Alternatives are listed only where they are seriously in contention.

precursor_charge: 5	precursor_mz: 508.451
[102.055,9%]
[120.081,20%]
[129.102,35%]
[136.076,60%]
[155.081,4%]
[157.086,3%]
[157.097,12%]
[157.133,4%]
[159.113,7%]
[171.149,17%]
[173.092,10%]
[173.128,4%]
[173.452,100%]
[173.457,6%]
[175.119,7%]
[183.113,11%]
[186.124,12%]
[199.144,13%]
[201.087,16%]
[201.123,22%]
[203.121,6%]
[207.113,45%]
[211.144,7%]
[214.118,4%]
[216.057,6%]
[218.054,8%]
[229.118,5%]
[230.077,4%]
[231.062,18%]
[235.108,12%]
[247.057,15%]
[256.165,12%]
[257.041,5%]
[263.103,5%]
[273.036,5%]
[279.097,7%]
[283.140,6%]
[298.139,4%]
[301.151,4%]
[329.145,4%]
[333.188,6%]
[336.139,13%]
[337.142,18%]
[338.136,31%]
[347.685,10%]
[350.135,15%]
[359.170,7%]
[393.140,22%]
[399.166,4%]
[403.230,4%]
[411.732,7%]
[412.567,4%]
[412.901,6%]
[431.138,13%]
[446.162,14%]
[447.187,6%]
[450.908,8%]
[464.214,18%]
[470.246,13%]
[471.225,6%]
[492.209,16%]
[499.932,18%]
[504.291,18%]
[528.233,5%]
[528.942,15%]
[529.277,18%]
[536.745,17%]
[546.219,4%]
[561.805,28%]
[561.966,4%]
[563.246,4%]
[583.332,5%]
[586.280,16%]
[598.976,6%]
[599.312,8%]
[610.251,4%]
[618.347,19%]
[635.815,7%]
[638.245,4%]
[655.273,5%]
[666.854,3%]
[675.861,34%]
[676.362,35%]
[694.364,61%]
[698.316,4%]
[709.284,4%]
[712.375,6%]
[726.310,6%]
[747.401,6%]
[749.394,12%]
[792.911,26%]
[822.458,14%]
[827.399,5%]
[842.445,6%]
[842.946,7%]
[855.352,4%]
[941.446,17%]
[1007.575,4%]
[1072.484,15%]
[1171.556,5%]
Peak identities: y1 175.119, y3 403.230, y6 694.364, y6++ 347.685, y7 822.458, y7++ 411.732, y9 1007.575, y9++ 504.291, y10++ 561.805, y11++ 618.347, y11+++ 412.567, y12++ 675.861, y12+++ 450.908, y13++ 749.394, y13+++ 499.932, y14++ 792.911, y14+++ 528.942, y15++ 842.445, y15+++ 561.966, b2 279.097, b3 393.140, b4 492.209, b5 655.273, b6 726.310, b7 855.352, y12-H2O++ 666.854, b5-NH3 638.245, b6-NH3 709.284, a4 464.214, a6 698.316, internal-DGK 301.151, internal-DNV 329.145, internal-SFD 350.135, imm(E) 102.055, imm(F) 120.081, imm(Y) 136.076, y11+++ M+1 412.901, y14+++ M+1 529.277, y12++ M+1 676.362, y15++ M+1 842.946
Suggested sequence: YDNVYAEVSFDIDGKKPGHVER [0.99]
Molecular formula: C113H168N30O37
Share of listed intensity explained: 45%
Bond coverage: 16 of 21
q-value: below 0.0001
Protein match: Extracellular solute-binding protein, family 1 (SMUL_2868, A0AA86ANI4)
Protein positions: 231-252
Protein's organism: Sulfurospirillum multivorans
Neutral mass: 2537.219 Da

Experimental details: Species in the dataset: Sulfurospirillum multivorans and Sulfurospirillum cavolei NBRC 109482. Conditions of this sample: material: cells; extract: crude extract, short SDS gel cleanup. The digesting enzyme was trypsin. Data were collected with HCD fragmentation on Orbitrap Fusion.